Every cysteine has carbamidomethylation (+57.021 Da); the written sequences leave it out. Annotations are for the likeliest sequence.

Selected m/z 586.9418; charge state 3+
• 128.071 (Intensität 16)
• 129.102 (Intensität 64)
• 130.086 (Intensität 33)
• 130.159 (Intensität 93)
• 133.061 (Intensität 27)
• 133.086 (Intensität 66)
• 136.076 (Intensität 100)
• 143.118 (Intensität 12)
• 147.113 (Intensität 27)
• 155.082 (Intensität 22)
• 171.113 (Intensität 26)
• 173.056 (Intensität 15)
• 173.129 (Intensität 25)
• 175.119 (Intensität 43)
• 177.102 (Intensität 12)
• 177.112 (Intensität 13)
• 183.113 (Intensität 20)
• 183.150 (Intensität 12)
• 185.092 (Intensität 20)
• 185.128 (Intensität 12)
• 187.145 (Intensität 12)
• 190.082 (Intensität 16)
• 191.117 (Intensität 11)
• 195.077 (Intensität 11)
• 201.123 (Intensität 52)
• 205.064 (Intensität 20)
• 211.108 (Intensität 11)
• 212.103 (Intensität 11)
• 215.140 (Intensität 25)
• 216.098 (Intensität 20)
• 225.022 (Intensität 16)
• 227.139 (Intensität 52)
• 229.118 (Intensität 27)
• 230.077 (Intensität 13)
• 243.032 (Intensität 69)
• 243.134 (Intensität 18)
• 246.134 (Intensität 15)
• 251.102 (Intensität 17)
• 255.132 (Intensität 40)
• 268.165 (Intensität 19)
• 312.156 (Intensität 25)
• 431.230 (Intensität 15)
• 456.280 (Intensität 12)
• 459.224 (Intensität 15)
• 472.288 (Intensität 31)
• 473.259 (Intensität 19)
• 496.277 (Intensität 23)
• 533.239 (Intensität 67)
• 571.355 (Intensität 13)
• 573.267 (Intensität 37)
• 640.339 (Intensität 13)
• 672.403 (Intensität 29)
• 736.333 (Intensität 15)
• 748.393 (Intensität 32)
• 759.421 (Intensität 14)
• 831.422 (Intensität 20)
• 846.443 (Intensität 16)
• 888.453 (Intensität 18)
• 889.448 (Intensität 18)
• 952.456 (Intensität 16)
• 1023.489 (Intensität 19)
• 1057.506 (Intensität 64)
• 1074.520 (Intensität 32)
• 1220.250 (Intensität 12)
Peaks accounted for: 129.102 -> y1-H2O | 130.086 -> y1-NH3 | 136.076 -> Imm-Y | 147.113 -> y1 | 227.139 -> a2 | 255.132 -> b2 | 312.156 -> b3 | 431.230 -> a4 | 459.224 -> b4 | 472.288 -> y4-H2O | 573.267 -> b5 | 736.333 -> b6 | 748.393 -> y7 | 888.453 -> y9-CH4SO | 952.456 -> y9 | 1023.489 -> y10
Likeliest peptide: [Delta:H(2)C(2)]-VEGFNYAGM[Oxidation]GNSTNKK (probable)
Modifications: an acetaldehyde adduct on the N-terminus and oxidation on M9
Mass error: -0.4 ppm
Intensity explained: 32%
Bond coverage: 8 of 15
From protein: ATP-dependent RNA helicase A (Dhx9, O70133)
Protein's organism: Mus musculus
Residues whose order the peaks leave open: V1-E2, G8-M9, G10-K15

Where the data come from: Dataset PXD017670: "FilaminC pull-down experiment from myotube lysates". Species listed for the study: Homo sapiens and Mus musculus. Conditions of this sample: strain: C2 myotubes; material: myotube lysate pull-down eluate (gel band). Digestion was done with trypsin. The mass spectrometer was Q Exactive. Multiply charged fragments may be listed at their singly charged m/z, since the data were charge-deconvoluted.